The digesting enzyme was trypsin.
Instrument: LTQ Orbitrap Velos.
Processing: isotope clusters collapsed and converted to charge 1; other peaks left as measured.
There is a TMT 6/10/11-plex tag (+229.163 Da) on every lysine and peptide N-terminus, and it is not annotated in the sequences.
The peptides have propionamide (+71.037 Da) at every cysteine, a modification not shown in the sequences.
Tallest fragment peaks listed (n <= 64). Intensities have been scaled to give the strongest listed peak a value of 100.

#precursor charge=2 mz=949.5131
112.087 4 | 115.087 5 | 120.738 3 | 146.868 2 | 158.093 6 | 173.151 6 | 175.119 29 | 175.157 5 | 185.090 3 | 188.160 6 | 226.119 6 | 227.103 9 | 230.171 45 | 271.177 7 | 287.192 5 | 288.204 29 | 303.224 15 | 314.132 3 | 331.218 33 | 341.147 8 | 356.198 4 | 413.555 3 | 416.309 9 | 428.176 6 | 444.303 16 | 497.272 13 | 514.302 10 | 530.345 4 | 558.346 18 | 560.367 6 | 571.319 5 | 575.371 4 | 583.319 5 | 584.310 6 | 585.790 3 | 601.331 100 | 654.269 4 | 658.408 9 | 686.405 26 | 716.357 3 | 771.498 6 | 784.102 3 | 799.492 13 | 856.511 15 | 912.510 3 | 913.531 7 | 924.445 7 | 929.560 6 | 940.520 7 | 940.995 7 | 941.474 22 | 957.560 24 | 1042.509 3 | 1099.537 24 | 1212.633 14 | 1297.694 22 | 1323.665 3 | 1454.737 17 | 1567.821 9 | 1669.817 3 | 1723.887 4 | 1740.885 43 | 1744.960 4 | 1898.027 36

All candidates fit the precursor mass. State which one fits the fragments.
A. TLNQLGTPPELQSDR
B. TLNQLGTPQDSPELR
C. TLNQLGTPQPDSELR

Choice B, TLNQLGTPQDSPELR. The number of matched b and y ions is 15 for A, 20 for B and 17 for C.

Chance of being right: 99%
Fragment assignments: 175.119 y1, 288.204 y2, 514.302 y4, 601.331 y5, 716.357 y6, 941.474 y8, 1042.509 y9, 1099.537 y10, 1212.633 y11, 1454.737 y13, 1567.821 y14, 331.218 b1, 444.303 b2, 558.346 b3, 686.405 b4, 799.492 b5, 856.511 b6, 957.560 b7, 1297.694 b10, 1723.887 b14, 158.093 y1-NH3, 271.177 y2-NH3, 497.272 y4-NH3, 583.319 y5-H2O, 584.310 y5-NH3, 924.445 y8-NH3, 1323.665 y12-NH3, 303.224 a1, 416.309 a2, 530.345 a3, 658.408 a4, 771.498 a5, 929.560 a7, 940.520 precursor-H2O 2+, 940.995 precursor-NH3 2+, 1898.027 precursor, 185.090 internal SP, 226.119 internal PQ, 227.103 internal PE, 314.132 internal SPE, 341.147 internal PQD, 428.176 internal PQDS, 112.087 Imm-R-NH3, 230.171 intact tag